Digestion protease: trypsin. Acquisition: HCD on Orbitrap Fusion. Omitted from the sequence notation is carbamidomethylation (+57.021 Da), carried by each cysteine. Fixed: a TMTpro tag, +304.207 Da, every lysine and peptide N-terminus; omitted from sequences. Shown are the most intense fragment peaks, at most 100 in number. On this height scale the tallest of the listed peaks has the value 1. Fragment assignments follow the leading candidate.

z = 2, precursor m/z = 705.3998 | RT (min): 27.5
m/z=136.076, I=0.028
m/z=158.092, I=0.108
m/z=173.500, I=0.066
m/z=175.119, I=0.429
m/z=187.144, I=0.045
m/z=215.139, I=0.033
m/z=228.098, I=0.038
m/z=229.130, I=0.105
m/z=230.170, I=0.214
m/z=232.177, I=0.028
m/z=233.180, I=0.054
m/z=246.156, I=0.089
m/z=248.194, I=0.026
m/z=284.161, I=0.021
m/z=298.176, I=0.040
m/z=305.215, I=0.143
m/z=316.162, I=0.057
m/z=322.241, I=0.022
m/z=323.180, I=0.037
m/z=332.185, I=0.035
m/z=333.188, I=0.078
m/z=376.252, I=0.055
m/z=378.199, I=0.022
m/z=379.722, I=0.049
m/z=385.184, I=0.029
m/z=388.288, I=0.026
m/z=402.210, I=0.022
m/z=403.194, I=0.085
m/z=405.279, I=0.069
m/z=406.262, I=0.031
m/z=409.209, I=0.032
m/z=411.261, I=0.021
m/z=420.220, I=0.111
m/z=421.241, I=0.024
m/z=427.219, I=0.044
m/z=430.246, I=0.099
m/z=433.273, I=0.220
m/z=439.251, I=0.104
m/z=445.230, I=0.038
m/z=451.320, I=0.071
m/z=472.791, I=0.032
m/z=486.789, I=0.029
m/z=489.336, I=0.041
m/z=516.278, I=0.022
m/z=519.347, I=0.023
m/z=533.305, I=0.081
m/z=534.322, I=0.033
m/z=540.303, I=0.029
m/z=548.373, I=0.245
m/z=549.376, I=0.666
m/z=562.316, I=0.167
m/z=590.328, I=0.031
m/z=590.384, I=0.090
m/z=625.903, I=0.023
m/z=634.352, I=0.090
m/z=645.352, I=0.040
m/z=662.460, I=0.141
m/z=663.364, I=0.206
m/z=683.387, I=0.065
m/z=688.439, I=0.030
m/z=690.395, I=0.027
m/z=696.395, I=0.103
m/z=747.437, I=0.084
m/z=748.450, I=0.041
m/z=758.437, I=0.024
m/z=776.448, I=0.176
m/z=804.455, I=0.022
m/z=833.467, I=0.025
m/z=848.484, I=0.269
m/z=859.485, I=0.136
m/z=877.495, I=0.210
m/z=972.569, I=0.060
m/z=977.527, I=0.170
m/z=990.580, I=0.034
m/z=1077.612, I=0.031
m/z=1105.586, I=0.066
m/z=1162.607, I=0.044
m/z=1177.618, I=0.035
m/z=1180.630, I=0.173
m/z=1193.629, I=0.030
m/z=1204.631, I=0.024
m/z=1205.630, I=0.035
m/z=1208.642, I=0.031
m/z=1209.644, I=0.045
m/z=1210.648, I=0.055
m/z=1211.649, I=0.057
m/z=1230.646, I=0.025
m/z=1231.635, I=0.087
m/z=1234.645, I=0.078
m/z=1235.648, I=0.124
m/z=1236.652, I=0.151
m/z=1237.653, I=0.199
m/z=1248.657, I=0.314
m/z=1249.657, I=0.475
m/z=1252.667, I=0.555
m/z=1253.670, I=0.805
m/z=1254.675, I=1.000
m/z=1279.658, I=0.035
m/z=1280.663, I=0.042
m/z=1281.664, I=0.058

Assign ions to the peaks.
158.092	y1-NH3
175.119	y1
229.130	y2-NH3
246.156	y2
305.215	tag ion
316.162	y3-NH3
333.188	y3
402.210	y4-H2O
403.194	y4-NH3
405.279	a1
420.220	y4
433.273	b1
445.230	int ETLT
516.278	y5-NH3
533.305	y5
534.322	a2
562.316	b2
634.352	y6
645.352	b3-H2O
663.364	b3
696.395	parent-H2O²⁺
747.437	y7
748.450	a4
758.437	b4-H2O
776.448	b4
848.484	y8
859.485	b5-H2O
877.495	b5
972.569	b6-H2O
977.527	y9
990.580	b6
1077.612	b7

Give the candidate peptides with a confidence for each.
QETLTISSAR (prob. 99%)

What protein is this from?
Mast/stem cell growth factor receptor (Kit, Q63116), residues 274 to 283.